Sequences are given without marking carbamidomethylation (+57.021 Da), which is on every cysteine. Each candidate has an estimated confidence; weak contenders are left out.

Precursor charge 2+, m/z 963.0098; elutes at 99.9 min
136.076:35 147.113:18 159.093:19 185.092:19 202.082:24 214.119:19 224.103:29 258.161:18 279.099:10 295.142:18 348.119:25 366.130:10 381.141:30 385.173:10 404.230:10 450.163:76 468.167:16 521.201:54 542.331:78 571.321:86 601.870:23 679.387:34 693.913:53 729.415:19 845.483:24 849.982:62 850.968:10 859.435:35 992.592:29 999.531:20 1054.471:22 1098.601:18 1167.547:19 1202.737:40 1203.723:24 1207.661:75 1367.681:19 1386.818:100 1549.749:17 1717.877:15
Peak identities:
  147.113 y(1) +K
  542.331 y(6)
  679.387 y(7) +H
  992.592 y(10) +SLL
  1202.737 y(12) +PL
  601.870 y(12)++
  1386.818 y(14) +PS
  693.913 y(14)++
  729.415 y(15)++ +A
  849.982 y(18)++ +PGS
  381.141 b(4)
  468.167 b(5) +S
  450.163 b(5)-H2O
  521.201 b(6)-H2O
  185.092 PS internal
Top hit: (-17.03)-QDPGSAPSPLSLLHPGVAAK
Match confidence: 90%
Formula: C86H137N23O27
Theoretical neutral mass: 1924.0054 Da
Precursor mass error: -0.2 ppm
Intensity explained: 51%
Cleavages seen: 9 of 19
Species: Homo sapiens

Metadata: organism=Homo sapiens. Conditions of this sample: treatment: SP1 motif DNA; method: label-free. The digestion used trypsin. Fragmentation type: HCD.